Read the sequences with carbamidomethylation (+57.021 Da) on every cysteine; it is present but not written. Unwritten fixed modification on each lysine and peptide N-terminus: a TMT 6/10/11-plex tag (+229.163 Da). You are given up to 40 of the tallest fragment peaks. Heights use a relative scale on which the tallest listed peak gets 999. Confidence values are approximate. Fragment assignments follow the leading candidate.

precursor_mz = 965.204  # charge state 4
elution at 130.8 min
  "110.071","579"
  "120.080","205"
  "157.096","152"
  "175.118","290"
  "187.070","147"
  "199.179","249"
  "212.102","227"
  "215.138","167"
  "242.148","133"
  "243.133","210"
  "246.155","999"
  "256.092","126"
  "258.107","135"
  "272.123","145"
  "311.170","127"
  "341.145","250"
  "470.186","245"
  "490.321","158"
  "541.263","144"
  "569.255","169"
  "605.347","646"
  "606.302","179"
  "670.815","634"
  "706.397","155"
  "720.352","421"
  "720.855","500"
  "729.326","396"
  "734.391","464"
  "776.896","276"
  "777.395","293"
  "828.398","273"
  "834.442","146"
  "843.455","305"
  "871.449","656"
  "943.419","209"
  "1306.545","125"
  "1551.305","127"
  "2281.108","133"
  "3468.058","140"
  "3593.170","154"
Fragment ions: [(110.071, "imm H"), (120.080, "imm F"), (157.096, "internal GV"), (175.118, "y1"), (187.070, "internal GE"), (212.102, "internal PGG"), (215.138, "internal LE-28"), (243.133, "internal LE"), (246.155, "y2"), (258.107, "internal EQ"), (272.123, "internal GVD"), (341.145, "internal PGGE"), (470.186, "internal PGGEE"), (490.321, "b2"), (569.255, "internal PGGEEV"), (605.347, "b3"), (606.302, "b9^2"), (670.815, "b10^2"), (706.397, "a4"), (720.352, "b11^2"), (720.855, "b11^2 13C"), (729.326, "y7"), (734.391, "b4"), (776.896, "b12^2"), (777.395, "b12^2 13C"), (828.398, "y8"), (843.455, "a5"), (871.449, "b5"), (943.419, "y9")]
Match: FLN(deam)EHPGGEEVLLEQAGVDASESFEDVGHSSDAR, probability 90%
Mods: deamidation on N3 | Theoretical neutral mass: 3856.7867 Da | Backbone bonds with an ion: 13 of 33 | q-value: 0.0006 | From protein: Cytochrome b5 type B (CYB5B, O43169) | Location: 55-88 | Species: Homo sapiens | Residues the ladder does not order: F1-L2, P6-E9, L13-E25, G28-D32

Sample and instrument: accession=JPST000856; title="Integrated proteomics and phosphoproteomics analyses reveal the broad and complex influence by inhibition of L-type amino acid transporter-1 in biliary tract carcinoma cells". The sample was taken from Homo sapiens. Four biliary tract cancer cell lines were treated with the LAT1-specific inhibitor JPH203 to examine changes in protein expression and phosphorylation signalling. Treated and control samples of each cell line were labelled with tandem mass tags and analysed as whole proteome and as IMAC-enriched phosphoproteome, each labelled set split into several fractions. The sample: strain: KKU-100; material: biliary tract cancer cells; extract: whole proteome. The digestion used trypsin. MS used: Q Exactive.